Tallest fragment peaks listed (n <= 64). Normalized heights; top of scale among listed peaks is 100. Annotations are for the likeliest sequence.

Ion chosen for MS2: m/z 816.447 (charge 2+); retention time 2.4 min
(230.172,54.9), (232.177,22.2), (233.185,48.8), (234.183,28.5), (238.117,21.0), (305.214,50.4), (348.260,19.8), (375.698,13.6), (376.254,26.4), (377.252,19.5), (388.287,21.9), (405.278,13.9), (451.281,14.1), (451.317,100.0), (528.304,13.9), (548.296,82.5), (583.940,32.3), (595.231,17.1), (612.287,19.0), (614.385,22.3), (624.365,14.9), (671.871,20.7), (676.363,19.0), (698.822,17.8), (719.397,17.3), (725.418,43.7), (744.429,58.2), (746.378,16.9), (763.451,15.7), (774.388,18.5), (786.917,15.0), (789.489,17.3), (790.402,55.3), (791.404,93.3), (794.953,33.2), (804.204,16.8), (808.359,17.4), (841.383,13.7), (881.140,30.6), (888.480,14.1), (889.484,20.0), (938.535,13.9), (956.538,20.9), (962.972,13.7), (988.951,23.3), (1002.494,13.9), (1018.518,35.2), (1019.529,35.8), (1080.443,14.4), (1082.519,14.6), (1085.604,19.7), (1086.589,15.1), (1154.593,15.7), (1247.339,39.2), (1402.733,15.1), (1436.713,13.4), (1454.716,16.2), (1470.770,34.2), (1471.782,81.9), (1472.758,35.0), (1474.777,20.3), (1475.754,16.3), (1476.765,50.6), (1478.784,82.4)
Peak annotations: 451.317 [y1 +K(tmtpro)], 614.385 [y2 +Y], 956.538 [y5 +NVE], 376.254 [b1 +(tmtpro)-A], 548.296 [b3 +GD], 676.363 [b4 +Q], 790.402 [b5 +N], 889.484 [b6 +V], 1018.518 [b7 +E], 725.418 [y3-H2O], 938.535 [y5-H2O], 348.260 [a1], 405.278 [a2], 305.214 [tag ion], 1019.529 [b7 iso1]
Best candidate: (tmtpro)-AGDQNVEYK(tmtpro)
Posterior probability: 99%
Theoretical neutral mass: 1630.8812 Da
Bonds covered: 7 of 8
Species: Homo sapiens

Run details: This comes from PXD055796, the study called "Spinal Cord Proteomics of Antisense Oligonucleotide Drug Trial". The sample was taken from Homo sapiens. Recorded for this sample: run type: fraction series; material: spinal cord tissue; extract: high-pH reversed-phase peptide fraction; fraction: 58. Proteolysis: trypsin. Fragmentation: HCD; instrument: Orbitrap Astral.